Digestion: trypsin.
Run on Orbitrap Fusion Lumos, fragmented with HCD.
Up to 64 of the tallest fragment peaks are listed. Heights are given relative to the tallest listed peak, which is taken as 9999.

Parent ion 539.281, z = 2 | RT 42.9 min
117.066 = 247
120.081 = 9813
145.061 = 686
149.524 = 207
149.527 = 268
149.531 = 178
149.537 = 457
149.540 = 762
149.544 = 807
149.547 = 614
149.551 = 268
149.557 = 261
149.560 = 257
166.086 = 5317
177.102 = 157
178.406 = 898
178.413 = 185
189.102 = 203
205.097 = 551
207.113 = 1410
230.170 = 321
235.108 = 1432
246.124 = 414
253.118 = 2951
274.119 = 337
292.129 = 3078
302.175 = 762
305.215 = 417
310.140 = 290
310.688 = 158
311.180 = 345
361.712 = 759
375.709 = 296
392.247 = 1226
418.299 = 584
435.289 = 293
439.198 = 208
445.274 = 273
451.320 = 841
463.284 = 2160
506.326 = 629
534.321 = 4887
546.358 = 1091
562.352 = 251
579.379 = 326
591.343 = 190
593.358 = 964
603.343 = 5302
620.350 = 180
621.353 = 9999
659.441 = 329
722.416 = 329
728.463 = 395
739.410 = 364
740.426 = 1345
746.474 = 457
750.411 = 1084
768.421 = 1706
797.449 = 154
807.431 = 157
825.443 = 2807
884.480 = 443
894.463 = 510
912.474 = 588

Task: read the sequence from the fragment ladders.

With a charge of 2+, the precursor at m/z 539.281 amounts to 1076.547 Da as a neutral molecule.

y series from the C-terminal end, starting value H2O + H+ (19.018):
y1 166.086: +147.068 = F
y2 253.118: +87.032 = S
y3 310.140: +57.022 = G
From: last y ion; to: whole peptide (MH+); difference: 767.41 = residues not identified by this step

The b ions, taken from the N-terminus, build up from a proton (1.007):
b1 392.247: +391.240 = S with the terminal +304.21
b2 463.284: +71.037 = A
b3 534.321: +71.037 = A
b4 621.353: +87.032 = S
b5 768.421: +147.068 = F
b6 825.443: +57.022 = G
b7 912.474: +87.031 = S
Taking water and the last b ion from MH+ leaves 147.07 = F

matched_peptide = [TMTpro]-SAASFGSF; calculated_mass = 1076.546 Da.

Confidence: confident, 99%
Fragment ions: 621.353 is b4, 120.081 is immonium F, 166.086 is y1, 603.343 is b4-H2O, 534.321 is b3, 292.129 is y3-H2O, 253.118 is y2, 825.443 is b6, 463.284 is b2, 768.421 is b5, 235.108 is y2-H2O, 740.426 is a5, 392.247 is b1, 750.411 is b5-H2O, 593.358 is a4, 145.061 is int GS, 506.326 is a3, 912.474 is b7, 205.097 is int FG, 894.463 is b7-H2O, 884.480 is a7, 305.215 is tag ion, 435.289 is a2, 310.140 is y3, 445.274 is b2-H2O, 117.066 is int GS-CO, 439.198 is y4-H2O, 807.431 is b6-H2O, 177.102 is int FG-CO, 797.449 is a6